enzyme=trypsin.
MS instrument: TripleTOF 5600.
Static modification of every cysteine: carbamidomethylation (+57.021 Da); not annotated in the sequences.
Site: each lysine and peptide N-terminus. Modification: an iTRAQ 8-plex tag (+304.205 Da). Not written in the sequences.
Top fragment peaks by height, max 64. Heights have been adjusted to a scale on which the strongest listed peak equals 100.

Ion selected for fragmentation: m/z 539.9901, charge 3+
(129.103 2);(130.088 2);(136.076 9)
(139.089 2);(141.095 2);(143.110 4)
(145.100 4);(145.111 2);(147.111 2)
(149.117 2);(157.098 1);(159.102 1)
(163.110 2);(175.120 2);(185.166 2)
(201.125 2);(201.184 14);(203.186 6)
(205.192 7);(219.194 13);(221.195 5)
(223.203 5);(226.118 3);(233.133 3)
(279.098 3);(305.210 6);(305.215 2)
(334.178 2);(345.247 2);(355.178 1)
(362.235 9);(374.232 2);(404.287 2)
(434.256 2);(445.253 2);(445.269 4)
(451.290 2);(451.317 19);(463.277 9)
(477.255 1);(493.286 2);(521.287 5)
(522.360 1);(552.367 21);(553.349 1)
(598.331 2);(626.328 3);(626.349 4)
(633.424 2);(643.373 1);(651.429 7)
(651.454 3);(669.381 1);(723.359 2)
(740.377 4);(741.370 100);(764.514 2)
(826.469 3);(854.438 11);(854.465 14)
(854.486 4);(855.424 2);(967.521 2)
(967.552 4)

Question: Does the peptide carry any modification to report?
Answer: No, none to report.

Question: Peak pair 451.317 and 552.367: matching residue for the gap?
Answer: gap=101.050; residue=threonine (T); residue mass=101.048

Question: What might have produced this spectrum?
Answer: GTYDILVTK, confident

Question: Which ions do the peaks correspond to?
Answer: 136.076: immonium Y; 201.125: int(VT); 279.098: int(YD); 305.215: cleaved tag; 362.235: b_1; 445.269: b_2-H2O; 451.317: y_1; 463.277: b_2; 552.367: y_2; 626.349: b_3; 633.424: y_3-H2O; 651.429: y_3; 723.359: b_4-H2O; 741.370: b_4; 764.514: y_4; 854.465: b_5; 967.552: b_6

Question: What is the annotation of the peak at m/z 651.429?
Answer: At m/z 651.429: y_3, corresponding to the last 3 residues (VTK), charge 1+.